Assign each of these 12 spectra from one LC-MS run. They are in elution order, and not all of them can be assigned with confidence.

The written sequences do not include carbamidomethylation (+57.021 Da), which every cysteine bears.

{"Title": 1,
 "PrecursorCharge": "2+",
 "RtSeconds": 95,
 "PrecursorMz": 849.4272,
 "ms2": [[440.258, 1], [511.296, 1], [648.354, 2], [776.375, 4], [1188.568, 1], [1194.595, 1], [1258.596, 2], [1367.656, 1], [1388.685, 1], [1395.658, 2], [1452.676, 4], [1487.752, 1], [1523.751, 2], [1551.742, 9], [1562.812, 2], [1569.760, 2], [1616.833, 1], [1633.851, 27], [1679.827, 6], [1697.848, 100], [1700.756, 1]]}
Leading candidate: NM[Oxidation]ATRPYSIHAHGVK (90%)
PTMs: oxidation on M2; Monoisotopic mass: 1696.8468 Da; Error: -4.1 ppm; Explained intensity: 76%; Order not fixed by the main ion series: N1-I9
Assignments: [(440.258, "y4"), (511.296, "y5"), (648.354, "y6"), (1258.596, "b11"), (1395.658, "b12"), (1452.676, "b13"), (1551.742, "b14"), (776.375, "b14(2+)"), (1194.595, "b11-CH4SO"), (1388.685, "b13-CH4SO"), (1487.752, "b14-CH4SO"), (1367.656, "a12"), (1523.751, "a14"), (1697.848, "precursor")]

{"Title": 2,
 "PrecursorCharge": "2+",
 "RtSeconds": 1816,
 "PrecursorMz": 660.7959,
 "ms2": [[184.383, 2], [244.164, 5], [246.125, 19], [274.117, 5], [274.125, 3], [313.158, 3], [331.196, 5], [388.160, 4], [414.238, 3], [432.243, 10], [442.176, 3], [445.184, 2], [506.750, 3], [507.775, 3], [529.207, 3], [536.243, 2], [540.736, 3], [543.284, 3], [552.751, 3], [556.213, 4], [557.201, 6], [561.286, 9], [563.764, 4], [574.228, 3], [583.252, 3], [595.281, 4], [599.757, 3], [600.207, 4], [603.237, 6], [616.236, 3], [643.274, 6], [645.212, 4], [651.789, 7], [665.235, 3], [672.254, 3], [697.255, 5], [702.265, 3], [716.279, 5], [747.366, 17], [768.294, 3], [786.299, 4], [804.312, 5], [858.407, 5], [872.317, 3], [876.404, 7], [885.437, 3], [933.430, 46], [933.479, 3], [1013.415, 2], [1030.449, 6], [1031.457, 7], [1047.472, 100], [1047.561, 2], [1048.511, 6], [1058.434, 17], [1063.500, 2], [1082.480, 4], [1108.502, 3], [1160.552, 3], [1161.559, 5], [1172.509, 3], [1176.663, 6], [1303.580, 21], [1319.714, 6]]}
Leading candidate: CLNGEWETSPK (99%)
PTMs: only the fixed ones; Monoisotopic mass: 1319.5816 Da; Error: -3.3 ppm; Explained intensity: 60%; Order not fixed by the main ion series: P10-K11
Assignments: [(244.164, "y2"), (331.196, "y3"), (432.243, "y4"), (561.286, "y5"), (747.366, "y6"), (876.404, "y7"), (933.430, "y8"), (1047.472, "y9"), (1160.552, "y10"), (274.125, "b2"), (388.160, "b3"), (445.184, "b4"), (574.228, "b5"), (414.238, "y4-H2O"), (543.284, "y5-H2O"), (858.407, "y7-H2O"), (1030.449, "y9-NH3"), (556.213, "b5-H2O"), (557.201, "b5-NH3"), (872.317, "b7-NH3"), (246.125, "a2"), (651.789, "precursor-H2O(2+)"), (1031.457, "y9-NH3 iso1")]

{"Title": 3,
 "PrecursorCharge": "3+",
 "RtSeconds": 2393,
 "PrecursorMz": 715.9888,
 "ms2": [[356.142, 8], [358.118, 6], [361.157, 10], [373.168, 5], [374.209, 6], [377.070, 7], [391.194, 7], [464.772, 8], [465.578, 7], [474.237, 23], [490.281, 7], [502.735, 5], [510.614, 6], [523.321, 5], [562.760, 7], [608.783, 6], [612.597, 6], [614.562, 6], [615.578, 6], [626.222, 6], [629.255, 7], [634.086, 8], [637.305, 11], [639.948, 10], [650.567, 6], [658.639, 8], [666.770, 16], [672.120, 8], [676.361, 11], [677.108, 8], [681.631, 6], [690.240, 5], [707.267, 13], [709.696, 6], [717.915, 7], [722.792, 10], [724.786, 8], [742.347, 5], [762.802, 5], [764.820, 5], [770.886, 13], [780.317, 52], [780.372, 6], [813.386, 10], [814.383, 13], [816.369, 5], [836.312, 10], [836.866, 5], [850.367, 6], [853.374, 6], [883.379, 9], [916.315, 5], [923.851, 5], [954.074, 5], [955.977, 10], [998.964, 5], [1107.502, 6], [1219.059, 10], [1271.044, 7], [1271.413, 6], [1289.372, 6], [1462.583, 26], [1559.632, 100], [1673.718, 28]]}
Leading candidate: NVM[Oxidation]LLPMGSSDDGAHSQNEK (90%)
PTMs: oxidation on M3; Monoisotopic mass: 2144.9467 Da; Error: -1.0 ppm; Explained intensity: 41%; Order not fixed by the main ion series: N1-M3, M7-G13, H15-K20
Assignments: [(742.347, "y6"), (813.386, "y7"), (1462.583, "y14"), (1559.632, "y15"), (780.317, "y15(2+)"), (836.866, "y16(2+)"), (361.157, "b3"), (474.237, "b4"), (373.168, "y3-NH3"), (853.374, "y8-NH3"), (629.255, "y12-NH3(2+)"), (722.792, "y14-H2O(2+)"), (523.321, "b5-CH4SO"), (374.209, "int. M[Oxidation]LL")]

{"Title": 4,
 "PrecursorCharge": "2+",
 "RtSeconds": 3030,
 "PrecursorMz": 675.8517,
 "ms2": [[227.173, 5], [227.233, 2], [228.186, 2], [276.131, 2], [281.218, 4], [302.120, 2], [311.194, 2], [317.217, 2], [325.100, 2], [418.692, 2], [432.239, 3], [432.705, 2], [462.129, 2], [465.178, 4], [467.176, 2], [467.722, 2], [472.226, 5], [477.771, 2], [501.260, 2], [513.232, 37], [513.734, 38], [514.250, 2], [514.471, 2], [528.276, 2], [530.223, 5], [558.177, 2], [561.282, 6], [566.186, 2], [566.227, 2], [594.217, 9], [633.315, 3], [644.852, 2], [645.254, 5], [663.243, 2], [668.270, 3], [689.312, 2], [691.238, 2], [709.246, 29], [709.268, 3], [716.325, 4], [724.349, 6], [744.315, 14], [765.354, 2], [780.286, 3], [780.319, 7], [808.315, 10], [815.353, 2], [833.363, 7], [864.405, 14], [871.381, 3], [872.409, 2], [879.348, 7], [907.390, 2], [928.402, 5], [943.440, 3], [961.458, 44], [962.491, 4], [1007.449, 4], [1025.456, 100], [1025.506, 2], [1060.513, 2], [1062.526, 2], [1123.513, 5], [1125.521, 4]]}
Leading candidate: ILVPGM[Oxidation]YEDVAK (99%)
PTMs: oxidation on M6; Monoisotopic mass: 1349.6901 Da; Error: -0.9 ppm; Explained intensity: 67%; Order not fixed by the main ion series: V10-K12
Assignments: [(317.217, "y3"), (432.239, "y4"), (561.282, "y5"), (724.349, "y6"), (871.381, "y7"), (928.402, "y8"), (1025.456, "y9"), (513.232, "y9(2+)"), (227.173, "b2"), (864.405, "y8-CH4SO"), (961.458, "y9-CH4SO"), (1007.449, "y9-H2O"), (465.178, "int. PGM[Oxidation]Y"), (594.217, "int. PGM[Oxidation]YE"), (709.246, "int. PGM[Oxidation]YED"), (513.734, "y9(2+) iso1")]

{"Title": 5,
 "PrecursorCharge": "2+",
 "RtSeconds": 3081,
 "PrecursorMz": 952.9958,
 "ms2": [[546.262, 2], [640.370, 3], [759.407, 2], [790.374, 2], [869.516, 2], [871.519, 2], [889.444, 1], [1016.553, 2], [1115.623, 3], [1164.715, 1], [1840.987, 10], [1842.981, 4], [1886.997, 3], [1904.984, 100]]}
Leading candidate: SSNVSAMLVM[Oxidation]TKPLTGPR (90%)
PTMs: oxidation on M10; Monoisotopic mass: 1903.9860 Da; Error: -4.7 ppm; Explained intensity: 85%; Order not fixed by the main ion series: S1-V4, S5-L8, T11-K12, P13-R18
Assignments: [(640.370, "y6"), (869.516, "y8"), (1016.553, "y9"), (1115.623, "y10"), (759.407, "y14(2+)"), (790.374, "b8"), (889.444, "b9"), (1904.984, "precursor")]

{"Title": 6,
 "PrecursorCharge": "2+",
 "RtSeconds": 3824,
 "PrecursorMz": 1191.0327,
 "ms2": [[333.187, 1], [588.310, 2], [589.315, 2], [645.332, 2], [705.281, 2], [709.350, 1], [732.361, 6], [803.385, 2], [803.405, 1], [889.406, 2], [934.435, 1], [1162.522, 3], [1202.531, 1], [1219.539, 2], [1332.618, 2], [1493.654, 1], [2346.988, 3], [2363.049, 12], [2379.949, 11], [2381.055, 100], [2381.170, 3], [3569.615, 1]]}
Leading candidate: NTISECLACGLGGNMASGPGTSAR (90%)
PTMs: only the fixed ones; Monoisotopic mass: 2380.0570 Da; Error: -2.6 ppm; Explained intensity: 77%; Order not fixed by the main ion series: N1-C6, L7-A8, G10-L11, G12-N14, P19-T21, S22-R24
Assignments: [(333.187, "y3"), (588.310, "y6"), (645.332, "y7"), (732.361, "y8"), (803.405, "y9"), (934.435, "y10"), (1162.522, "y13"), (1332.618, "y15"), (705.281, "b6"), (889.406, "b8"), (1219.539, "b11"), (1202.531, "b11-NH3"), (2381.055, "precursor")]

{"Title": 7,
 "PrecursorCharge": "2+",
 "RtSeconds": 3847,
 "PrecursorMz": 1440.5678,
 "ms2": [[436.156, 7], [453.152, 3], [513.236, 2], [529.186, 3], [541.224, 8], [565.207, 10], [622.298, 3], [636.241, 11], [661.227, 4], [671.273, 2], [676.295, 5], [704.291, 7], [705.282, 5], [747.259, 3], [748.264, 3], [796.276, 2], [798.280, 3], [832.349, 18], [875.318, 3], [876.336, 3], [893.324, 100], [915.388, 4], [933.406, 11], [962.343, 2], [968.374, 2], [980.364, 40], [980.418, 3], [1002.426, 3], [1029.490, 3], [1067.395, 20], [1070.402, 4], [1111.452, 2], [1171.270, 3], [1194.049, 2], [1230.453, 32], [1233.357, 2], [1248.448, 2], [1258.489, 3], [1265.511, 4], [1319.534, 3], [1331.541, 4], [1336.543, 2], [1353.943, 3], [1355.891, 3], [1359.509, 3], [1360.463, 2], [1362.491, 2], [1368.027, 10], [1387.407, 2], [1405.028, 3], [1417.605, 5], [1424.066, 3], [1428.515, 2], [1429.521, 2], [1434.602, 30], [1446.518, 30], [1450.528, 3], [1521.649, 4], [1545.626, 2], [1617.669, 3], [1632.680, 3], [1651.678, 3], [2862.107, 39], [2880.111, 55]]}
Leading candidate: VYDYYQTSDEAVSEYSSPCAESDSQ (99%)
PTMs: only the fixed ones; Monoisotopic mass: 2879.1240 Da; Error: -1.0 ppm; Explained intensity: 73%; Order not fixed by the main ion series: V1-Y4, S8-A11, E21-Q25
Assignments: [(565.207, "y5"), (636.241, "y6"), (796.276, "y7"), (893.324, "y8"), (980.364, "y9"), (1067.395, "y10"), (1230.453, "y11"), (1359.509, "y12"), (1446.518, "y13"), (1545.626, "y14"), (541.224, "b4"), (704.291, "b5"), (832.349, "b6"), (933.406, "b7"), (1434.602, "b12"), (1521.649, "b13"), (875.318, "y8-H2O"), (962.343, "y9-H2O"), (1428.515, "y13-H2O"), (1429.521, "y13-NH3"), (915.388, "b7-H2O"), (1002.426, "b8-H2O"), (1417.605, "b12-NH3"), (1632.680, "b14-H2O"), (513.236, "a4"), (676.295, "a5"), (2880.111, "precursor")]

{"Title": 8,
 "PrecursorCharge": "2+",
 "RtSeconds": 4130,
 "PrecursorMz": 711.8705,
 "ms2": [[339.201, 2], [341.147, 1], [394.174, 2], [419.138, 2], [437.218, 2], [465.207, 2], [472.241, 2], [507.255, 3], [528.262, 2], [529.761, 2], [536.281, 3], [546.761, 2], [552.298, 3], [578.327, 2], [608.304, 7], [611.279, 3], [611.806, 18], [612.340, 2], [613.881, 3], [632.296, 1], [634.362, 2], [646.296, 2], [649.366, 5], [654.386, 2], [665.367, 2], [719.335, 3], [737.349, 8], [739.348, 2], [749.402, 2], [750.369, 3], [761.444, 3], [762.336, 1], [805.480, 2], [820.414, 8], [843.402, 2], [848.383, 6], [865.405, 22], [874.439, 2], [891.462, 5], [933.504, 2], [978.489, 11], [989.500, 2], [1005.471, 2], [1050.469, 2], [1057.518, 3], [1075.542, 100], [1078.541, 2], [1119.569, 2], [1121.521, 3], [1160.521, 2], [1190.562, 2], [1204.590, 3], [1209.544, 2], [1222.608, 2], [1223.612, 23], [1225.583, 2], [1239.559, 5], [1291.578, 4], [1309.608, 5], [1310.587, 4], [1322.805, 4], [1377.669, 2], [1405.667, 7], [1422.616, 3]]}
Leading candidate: LSFPLQETLCSK (99%)
PTMs: only the fixed ones; Monoisotopic mass: 1421.7225 Da; Error: +2.8 ppm; Explained intensity: 56%; Order not fixed by the main ion series: L1-S2, C10-K12
Assignments: [(394.174, "y3"), (507.255, "y4"), (608.304, "y5"), (737.349, "y6"), (865.405, "y7"), (978.489, "y8"), (1075.542, "y9"), (1222.608, "y10"), (611.806, "y10(2+)"), (719.335, "y6-H2O"), (848.383, "y7-NH3"), (529.761, "y9-NH3(2+)"), (1204.590, "y10-H2O"), (339.201, "int. PLQ"), (472.241, "int. LQET")]

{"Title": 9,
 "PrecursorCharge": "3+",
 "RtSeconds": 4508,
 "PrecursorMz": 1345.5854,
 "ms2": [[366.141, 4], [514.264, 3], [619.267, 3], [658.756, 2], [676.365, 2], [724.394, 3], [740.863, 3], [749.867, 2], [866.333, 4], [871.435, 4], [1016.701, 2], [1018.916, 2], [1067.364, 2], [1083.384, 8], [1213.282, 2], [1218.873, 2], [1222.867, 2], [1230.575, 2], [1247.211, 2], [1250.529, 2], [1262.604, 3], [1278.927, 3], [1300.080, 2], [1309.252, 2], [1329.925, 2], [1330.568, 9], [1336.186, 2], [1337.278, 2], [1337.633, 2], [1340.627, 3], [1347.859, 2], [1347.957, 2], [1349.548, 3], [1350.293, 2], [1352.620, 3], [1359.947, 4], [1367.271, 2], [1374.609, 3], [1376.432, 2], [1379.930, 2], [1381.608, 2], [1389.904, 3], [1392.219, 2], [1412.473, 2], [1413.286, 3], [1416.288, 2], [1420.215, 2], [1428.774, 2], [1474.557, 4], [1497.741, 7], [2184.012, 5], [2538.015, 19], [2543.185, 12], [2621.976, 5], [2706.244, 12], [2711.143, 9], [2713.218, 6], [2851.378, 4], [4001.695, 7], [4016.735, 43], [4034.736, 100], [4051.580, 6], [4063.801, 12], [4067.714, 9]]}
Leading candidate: APPFTPIM[Oxidation]PEEVTAPTTSDTTSATTYDLGCSCDNENK (90%)
PTMs: oxidation on M8; Monoisotopic mass: 4033.7391 Da; Error: -1.2 ppm; Explained intensity: 47%; Order not fixed by the main ion series: A1-T5, P6-I7, P9-A14, P15-D19, T20-T25, Y26-L28, G29-C30, S31-C32, D33-K37
Assignments: [(619.267, "y5"), (866.333, "y7"), (1083.384, "y9"), (1474.557, "y12"), (1018.916, "y18(2+)"), (2538.015, "y23"), (514.264, "b5"), (724.394, "b7"), (871.435, "b8"), (1497.741, "b14"), (2543.185, "b25-H2O"), (2706.244, "b26-H2O"), (4034.736, "precursor")]

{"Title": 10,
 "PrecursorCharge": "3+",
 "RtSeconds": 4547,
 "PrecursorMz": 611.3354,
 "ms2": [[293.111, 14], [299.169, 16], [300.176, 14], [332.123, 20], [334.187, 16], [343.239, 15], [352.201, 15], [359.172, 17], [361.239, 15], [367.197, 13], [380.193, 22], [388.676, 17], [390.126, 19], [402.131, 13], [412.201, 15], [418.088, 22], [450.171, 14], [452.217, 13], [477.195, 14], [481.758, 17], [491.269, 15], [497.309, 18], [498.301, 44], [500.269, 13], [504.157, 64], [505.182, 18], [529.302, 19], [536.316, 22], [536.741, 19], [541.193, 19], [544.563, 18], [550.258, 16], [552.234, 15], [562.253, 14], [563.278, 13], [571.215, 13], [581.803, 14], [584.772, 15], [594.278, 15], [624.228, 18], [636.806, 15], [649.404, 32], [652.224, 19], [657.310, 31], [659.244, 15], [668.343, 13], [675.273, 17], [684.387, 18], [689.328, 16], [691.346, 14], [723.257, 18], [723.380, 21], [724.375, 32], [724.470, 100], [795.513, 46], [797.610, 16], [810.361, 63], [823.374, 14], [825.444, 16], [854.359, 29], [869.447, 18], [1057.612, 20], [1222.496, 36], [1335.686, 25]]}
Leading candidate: VVAVQYDDFALIHTIK (90%)
PTMs: none; Monoisotopic mass: 1830.9880 Da; Error: -2.0 ppm; Explained intensity: 27%; Order not fixed by the main ion series: V1-Q5, Y6-D7, D8-F9, T14-K16
Assignments: [(361.239, "y3"), (498.301, "y4"), (724.470, "y6"), (795.513, "y7"), (1057.612, "y9"), (529.302, "y9(2+)"), (1335.686, "y11"), (668.343, "y11(2+)"), (497.309, "b5"), (343.239, "y3-H2O"), (723.380, "y12-H2O(2+)"), (299.169, "int. AVQ"), (541.193, "int. YDDF")]

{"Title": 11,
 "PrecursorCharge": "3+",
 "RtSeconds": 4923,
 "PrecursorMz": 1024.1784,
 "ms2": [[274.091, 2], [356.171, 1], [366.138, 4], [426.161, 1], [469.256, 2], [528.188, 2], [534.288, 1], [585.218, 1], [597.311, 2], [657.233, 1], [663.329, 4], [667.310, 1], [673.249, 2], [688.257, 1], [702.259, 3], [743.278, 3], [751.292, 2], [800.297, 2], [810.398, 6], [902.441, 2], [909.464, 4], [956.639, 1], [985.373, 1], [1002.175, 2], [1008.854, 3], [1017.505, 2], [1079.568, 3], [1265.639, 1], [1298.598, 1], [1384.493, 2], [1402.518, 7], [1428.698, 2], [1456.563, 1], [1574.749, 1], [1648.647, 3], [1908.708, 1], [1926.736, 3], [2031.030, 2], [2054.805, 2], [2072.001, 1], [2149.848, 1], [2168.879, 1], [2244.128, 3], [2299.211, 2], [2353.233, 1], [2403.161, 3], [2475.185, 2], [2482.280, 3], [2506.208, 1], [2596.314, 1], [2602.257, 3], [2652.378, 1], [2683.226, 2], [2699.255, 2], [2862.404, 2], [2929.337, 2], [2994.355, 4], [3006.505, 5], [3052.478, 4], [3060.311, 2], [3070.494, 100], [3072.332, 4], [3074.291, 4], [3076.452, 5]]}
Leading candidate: AHFLQACPDCLVM[Oxidation]HFSNTITVAGVPIR (60%); else none of these (40%)
Assignments: [(2031.030, "y18"), (2403.161, "y21"), (2602.257, "y23"), (2862.404, "y25"), (356.171, "b3"), (469.256, "b4"), (597.311, "b5"), (3070.494, "precursor")]

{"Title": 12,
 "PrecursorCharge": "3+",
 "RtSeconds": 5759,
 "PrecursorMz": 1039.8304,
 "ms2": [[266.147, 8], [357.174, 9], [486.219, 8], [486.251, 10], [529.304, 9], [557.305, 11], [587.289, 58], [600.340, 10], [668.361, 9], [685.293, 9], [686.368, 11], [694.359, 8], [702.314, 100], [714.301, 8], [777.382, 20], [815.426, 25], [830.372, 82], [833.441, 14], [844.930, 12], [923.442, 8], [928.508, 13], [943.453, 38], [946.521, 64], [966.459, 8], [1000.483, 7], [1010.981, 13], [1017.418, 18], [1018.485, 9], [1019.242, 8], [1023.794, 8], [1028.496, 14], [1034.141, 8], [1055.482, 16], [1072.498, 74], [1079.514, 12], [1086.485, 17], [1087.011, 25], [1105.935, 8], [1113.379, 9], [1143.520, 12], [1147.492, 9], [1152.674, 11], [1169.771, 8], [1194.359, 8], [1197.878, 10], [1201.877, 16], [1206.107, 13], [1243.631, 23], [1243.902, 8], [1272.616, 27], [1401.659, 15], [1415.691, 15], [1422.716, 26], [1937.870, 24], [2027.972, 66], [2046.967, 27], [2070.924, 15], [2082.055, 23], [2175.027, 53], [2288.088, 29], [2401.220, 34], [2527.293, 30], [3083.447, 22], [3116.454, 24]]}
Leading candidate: IVSLDASFLSFNQMYETVELQDPNSNR (90%)
PTMs: none; Monoisotopic mass: 3116.4761 Da; Error: -2.2 ppm; Explained intensity: 59%; Order not fixed by the main ion series: I1-S7, S10-F11, N12-Q13, M14-Y15, T17-V18, P23-R27
Assignments: [(587.289, "y5"), (702.314, "y6"), (830.372, "y7"), (943.453, "y8"), (1072.498, "y9"), (1272.616, "y11"), (1401.659, "y12"), (1937.870, "y16"), (1086.485, "y18(2+)"), (686.368, "b7"), (833.441, "b8"), (946.521, "b9"), (1422.716, "b13"), (2175.027, "b19"), (2288.088, "b20"), (685.293, "y6-NH3"), (1055.482, "y9-NH3"), (668.361, "b7-H2O"), (815.426, "b8-H2O"), (928.508, "b9-H2O"), (2027.972, "b18-H2O"), (1034.141, "precursor-NH3(3+)"), (357.174, "int. LQD"), (486.219, "int. ELQD")]

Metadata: Proteolysis was carried out with trypsin. Recorded on timsTOF Pro.